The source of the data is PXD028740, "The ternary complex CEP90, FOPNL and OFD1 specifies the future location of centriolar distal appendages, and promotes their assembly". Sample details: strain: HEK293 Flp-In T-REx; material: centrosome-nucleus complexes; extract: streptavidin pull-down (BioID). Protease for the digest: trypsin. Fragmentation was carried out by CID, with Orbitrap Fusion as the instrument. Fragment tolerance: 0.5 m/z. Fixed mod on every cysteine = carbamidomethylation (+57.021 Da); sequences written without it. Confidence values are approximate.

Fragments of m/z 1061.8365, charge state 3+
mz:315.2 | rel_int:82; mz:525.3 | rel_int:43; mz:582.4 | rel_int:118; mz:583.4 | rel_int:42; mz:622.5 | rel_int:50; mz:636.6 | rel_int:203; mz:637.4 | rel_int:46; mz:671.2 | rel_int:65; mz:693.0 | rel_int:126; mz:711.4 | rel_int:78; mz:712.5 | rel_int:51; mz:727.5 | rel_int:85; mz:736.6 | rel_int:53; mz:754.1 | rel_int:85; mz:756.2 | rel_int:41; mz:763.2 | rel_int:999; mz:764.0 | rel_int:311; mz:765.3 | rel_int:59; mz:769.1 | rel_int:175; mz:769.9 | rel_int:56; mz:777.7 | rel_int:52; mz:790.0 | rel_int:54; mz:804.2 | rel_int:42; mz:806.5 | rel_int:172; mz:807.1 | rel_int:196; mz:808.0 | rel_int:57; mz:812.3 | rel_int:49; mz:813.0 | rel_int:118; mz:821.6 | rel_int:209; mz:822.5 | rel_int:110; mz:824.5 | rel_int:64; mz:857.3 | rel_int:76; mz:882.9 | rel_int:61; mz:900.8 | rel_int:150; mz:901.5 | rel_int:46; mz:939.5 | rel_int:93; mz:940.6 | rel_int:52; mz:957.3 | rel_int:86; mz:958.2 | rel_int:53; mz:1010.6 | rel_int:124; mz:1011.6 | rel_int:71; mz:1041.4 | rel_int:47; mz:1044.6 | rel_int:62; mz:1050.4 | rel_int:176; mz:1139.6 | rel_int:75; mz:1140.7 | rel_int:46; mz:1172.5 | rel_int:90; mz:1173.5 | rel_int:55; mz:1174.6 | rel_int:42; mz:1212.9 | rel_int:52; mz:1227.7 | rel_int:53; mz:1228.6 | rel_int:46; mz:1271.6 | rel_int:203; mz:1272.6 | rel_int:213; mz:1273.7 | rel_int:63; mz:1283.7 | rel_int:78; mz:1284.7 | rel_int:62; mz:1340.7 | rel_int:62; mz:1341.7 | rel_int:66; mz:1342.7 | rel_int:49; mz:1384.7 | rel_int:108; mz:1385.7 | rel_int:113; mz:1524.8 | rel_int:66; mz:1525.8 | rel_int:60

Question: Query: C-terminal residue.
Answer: K (lysine).

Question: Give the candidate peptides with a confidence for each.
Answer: LTTQDTEHDMVISTSPSGGSEADIEGPLPAK
Probability correct: 0.99

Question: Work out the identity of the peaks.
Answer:
315.2  y3
525.3  y5
582.4  y6
711.4  y7
824.5  y8
939.5  y9
1010.6  y10
1139.6  y11
1283.7  y13
1340.7  y14
1524.8  y16
763.2  y16^2+
806.5  y17^2+
857.3  y18^2+
900.8  y19^2+
957.3  y20^2+
1041.4  b9
1172.5  b10
1271.6  b11
636.6  b11^2+
1384.7  b12
693.0  b12^2+
754.1  y16-H2O^2+
727.5  b13-H2O^2+
821.6  b15-H2O^2+
583.4  y6 isotope
940.6  y9 isotope
1011.6  y10 isotope
1140.7  y11 isotope
1173.5  b10 isotope
1284.7  y13 isotope
1341.7  y14 isotope
1385.7  b12 isotope
1525.8  y16 isotope

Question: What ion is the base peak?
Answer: m/z 763.2 = y16^2+; the last 16 residues (PSGGSEADIEGPLPAK), charge 2+.

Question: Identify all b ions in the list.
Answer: b9, b10, b11 and b12.

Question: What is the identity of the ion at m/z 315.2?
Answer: m/z 315.2 = y3; the last 3 residues (PAK), charge 1+.